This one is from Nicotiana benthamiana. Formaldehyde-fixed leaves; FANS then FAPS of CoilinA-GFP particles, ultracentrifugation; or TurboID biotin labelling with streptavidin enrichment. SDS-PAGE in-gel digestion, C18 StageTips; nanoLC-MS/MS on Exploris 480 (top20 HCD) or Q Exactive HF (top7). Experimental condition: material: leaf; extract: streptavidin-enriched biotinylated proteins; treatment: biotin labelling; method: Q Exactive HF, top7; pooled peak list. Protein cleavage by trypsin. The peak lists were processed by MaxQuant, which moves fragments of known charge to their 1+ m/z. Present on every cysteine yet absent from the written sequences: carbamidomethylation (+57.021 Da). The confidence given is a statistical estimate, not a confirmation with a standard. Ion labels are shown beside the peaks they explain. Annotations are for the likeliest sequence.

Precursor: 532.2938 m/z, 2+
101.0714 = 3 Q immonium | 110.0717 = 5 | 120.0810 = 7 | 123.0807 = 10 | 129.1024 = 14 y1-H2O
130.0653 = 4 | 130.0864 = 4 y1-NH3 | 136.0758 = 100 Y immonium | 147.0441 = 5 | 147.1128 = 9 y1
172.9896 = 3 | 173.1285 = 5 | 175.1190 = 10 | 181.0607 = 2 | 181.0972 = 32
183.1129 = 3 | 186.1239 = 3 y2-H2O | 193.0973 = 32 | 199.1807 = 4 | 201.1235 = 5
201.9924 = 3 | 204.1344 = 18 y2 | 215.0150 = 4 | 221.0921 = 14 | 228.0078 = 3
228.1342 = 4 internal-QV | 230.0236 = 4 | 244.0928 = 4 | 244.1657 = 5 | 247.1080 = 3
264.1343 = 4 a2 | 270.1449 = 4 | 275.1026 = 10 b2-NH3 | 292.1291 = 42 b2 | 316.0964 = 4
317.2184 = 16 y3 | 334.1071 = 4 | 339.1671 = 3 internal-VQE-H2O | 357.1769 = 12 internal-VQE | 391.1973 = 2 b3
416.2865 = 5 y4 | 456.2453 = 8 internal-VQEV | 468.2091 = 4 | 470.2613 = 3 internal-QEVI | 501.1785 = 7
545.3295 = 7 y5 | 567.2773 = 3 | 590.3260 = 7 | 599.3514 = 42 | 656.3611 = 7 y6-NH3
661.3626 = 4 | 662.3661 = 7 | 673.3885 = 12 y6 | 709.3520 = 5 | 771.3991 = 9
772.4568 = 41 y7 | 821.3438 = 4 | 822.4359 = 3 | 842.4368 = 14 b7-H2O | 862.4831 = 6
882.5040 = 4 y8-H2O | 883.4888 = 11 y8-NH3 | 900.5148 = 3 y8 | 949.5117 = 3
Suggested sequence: YQVQEVIGK - 99%
PTMs: none
Chemical formula: C48H78N12O15
Calculated monoisotopic mass: 1062.5710 Da
Precursor mass error: +2.0 ppm
Cleavages seen: 8 of 8
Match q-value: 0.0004
Observed mass: 1062.573 Da